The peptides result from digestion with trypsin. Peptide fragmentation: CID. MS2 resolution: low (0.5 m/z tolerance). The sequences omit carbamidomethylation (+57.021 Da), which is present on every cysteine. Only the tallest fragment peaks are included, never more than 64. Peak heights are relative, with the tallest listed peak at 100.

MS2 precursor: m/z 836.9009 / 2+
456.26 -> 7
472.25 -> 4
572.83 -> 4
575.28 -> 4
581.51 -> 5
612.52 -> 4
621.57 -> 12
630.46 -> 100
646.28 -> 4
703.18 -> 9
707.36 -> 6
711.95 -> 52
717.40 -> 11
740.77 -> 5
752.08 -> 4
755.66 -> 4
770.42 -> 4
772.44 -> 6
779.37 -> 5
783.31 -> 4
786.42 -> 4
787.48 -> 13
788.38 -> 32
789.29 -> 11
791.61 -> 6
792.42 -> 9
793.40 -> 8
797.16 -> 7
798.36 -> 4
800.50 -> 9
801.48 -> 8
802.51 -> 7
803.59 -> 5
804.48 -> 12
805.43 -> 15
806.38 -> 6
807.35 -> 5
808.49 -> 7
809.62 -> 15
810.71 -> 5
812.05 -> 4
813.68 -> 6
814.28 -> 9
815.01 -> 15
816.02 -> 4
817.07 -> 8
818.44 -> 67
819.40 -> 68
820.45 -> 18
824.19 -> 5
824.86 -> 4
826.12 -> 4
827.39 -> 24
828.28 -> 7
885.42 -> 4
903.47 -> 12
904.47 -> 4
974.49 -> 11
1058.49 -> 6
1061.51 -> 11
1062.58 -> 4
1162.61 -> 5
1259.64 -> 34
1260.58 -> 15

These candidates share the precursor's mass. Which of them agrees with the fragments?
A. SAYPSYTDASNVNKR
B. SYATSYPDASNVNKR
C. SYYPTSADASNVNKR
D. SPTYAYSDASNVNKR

Answer: C
Matched ions (b and y): 7 for A, 8 for B, 14 for C and 8 for D.

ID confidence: 0.99
Peak identities:
m/z 630.46: y5 or y12++
m/z 711.95: y13++
m/z 717.40: y6
m/z 788.38: y7
m/z 789.29: y7 isotope
m/z 903.47: y8
m/z 904.47: y8 isotope
m/z 974.49: y9
m/z 1061.51: y10
m/z 1062.58: y10 isotope
m/z 1162.61: y11
m/z 1259.64: y12
m/z 1260.58: y12 isotope